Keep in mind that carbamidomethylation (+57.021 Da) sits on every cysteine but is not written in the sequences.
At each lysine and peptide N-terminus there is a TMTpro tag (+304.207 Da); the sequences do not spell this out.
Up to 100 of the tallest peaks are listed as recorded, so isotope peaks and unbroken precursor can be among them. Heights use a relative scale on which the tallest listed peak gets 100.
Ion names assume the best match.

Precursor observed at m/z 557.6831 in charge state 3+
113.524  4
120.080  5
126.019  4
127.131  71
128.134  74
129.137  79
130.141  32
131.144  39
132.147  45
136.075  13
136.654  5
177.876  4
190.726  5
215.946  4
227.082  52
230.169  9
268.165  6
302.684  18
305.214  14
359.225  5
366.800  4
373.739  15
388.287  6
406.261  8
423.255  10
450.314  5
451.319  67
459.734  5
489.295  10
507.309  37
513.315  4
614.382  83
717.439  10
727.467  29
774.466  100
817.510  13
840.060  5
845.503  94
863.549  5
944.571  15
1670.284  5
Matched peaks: 451.319 is y1 +K | 614.382 is y2 +Y | 727.467 is y3 +I | 406.261 is b1 +T | 507.309 is b2 +T | 717.439 is b4 +PL | 774.466 is b5 +G | 845.503 is b6 +A | 944.571 is b7 +V | 489.295 is b2-H2O | 817.510 is a6 | 268.165 is int. PLG | 136.075 is imm Y | 305.214 is intact tag | 127.131 is reporter | 128.134 is reporter | 129.137 is reporter | 130.141 is reporter | 131.144 is reporter | 132.147 is reporter
Interpretation: TTPLGAVIYK
P(correct): 99%
Modifications: only the fixed ones
Monoisotopic mass: 1670.0264 Da
Mass error: +0.6 ppm
Explained intensity: 82%
Backbone bonds with an ion: 8 of 9
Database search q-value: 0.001
Precursor neutral mass: 1670.027 Da

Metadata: For digestion, trypsin was used. Spectra from Orbitrap Exploris 480. Multiply charged fragments may be listed at their singly charged m/z, since the data were charge-deconvoluted.